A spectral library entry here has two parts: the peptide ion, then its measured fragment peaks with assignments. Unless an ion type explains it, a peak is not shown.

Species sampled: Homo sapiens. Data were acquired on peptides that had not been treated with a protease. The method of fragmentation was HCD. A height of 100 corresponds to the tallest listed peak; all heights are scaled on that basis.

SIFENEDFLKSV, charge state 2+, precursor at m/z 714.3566
120.081	62	imm. F
173.129	100	a2+
201.124	27	b2+
205.119	5	y2+
242.187	10	int LK
244.093	14	int EN
249.123	14	int FE-CO
263.104	3	int DF
277.118	15	int FE
333.214	23	y3+
348.192	4	b3+
355.126	3	int ENE-H2O
359.120	15	int NED
373.137	3	int ENE
376.190	3	int DFL
391.161	6	int FEN
392.144	6	int EDF
446.298	5	y4+
488.161	7	int ENED
506.187	9	int NEDF
520.208	4	int FENE
593.370	4	y5+
951.485	6	y8+
1227.591	5	y10+
How sure: very high, 99%

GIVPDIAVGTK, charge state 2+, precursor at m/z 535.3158
129.102	23	y1-H2O+
130.086	12	y1-NH3+
143.118	100	a2+
147.113	13	y1+
171.113	72	b2+
185.092	16	int PD-CO
213.087	40	int PD
229.117	12	int DI
248.161	17	y2+
300.155	15	int DIA
305.183	42	y3+
326.171	41	int PDI
397.208	61	int PDIA
400.728	34	y8++
404.249	31	y4+
475.287	26	y5+
496.280	13	int PDIAV
588.373	20	y6+
703.399	41	y7+
800.455	75	y8+
How sure: very high, 99%

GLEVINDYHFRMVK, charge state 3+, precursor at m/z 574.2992
102.055	13	imm. E
110.071	11	imm. H
129.102	4	y1-H2O+
136.076	4	imm. Y
143.118	100	a2+
147.112	6	y1+
171.113	34	b2+
185.165	13	int VI-CO
201.123	30	int EV-CO
211.107	6	int EV-H2O
213.159	4	int VI
228.134	3	int IN
229.118	17	int EV
230.076	7	int ND
246.180	4	y2+
300.157	11	b3+
343.162	10	int IND
409.228	4	y6++
490.758	7	y7++
533.323	7	y4+
596.786	6	y9-NH3++
605.293	13	y9++
661.838	7	y10++
663.366	4	y5-NH3+
680.392	13	y5+
775.895	4	y12++
817.452	17	y6+
980.515	17	y7+
1095.544	14	y8+
1192.566	4	y9-NH3+
1209.582	29	y9+
1322.659	9	y10+
How sure: very high, 99%